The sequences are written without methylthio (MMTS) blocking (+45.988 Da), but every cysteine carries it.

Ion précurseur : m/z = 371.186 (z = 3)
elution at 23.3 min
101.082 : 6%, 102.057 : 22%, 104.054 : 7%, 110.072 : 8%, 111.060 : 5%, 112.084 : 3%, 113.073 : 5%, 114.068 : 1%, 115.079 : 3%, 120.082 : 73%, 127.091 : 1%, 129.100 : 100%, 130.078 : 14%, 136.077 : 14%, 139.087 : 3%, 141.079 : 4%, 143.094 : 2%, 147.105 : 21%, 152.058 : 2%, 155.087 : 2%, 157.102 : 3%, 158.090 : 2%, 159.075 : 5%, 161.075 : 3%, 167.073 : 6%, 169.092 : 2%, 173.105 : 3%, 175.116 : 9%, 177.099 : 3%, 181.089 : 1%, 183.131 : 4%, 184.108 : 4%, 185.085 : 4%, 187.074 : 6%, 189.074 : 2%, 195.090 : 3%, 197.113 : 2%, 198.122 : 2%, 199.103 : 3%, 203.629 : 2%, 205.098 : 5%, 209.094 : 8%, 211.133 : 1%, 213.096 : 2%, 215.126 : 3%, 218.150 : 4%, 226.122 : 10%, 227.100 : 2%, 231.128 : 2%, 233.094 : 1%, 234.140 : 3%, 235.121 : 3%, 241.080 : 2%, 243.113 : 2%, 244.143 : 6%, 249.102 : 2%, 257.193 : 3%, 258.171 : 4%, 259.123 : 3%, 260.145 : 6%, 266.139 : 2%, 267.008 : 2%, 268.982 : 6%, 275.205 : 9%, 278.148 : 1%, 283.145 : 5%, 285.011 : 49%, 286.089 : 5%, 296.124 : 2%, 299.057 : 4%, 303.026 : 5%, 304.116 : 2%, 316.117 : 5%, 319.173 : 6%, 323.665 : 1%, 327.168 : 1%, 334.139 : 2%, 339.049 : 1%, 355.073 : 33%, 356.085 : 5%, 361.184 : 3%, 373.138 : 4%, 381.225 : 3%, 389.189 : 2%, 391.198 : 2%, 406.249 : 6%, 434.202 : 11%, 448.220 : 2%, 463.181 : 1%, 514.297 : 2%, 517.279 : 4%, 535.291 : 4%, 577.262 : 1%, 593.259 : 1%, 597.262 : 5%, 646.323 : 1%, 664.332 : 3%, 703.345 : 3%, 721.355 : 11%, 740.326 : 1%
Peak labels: imm. E (102.06), imm. M (104.05), imm. F (120.08), y3^2+ (203.63), b2-18 (226.12), b2-17 (227.10), y2 (275.21), int(GEE) (316.12), y5-18^2+ (323.67), int(FGE) (334.14), y6^2+ (361.18), b3 (391.20), y3 (406.25), b4 (448.22), int(FGEE) (463.18), y4-18 (517.28), y4 (535.29), b5 (577.26), y5-18 (646.32), y5 (664.33), y6-18 (703.35), y6 (721.36)
Leading candidate: DKFGEEMKK (confidence 0.95)
Formula: C48H78N12O16S | Monoisotopic mass: 1110.5379 Da | Share of listed intensity explained: 27% | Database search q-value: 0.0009 | Neutral mass: 1110.536 Da | Order not fixed by the main ion series: D1-F3

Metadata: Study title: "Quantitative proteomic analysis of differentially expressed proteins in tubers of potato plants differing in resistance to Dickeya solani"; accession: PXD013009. The material is from Solanum tuberosum. Conditions of this sample: material: tuber tissue. Enzymatic digestion was performed using trypsin. Analysis was carried out on Q Exactive.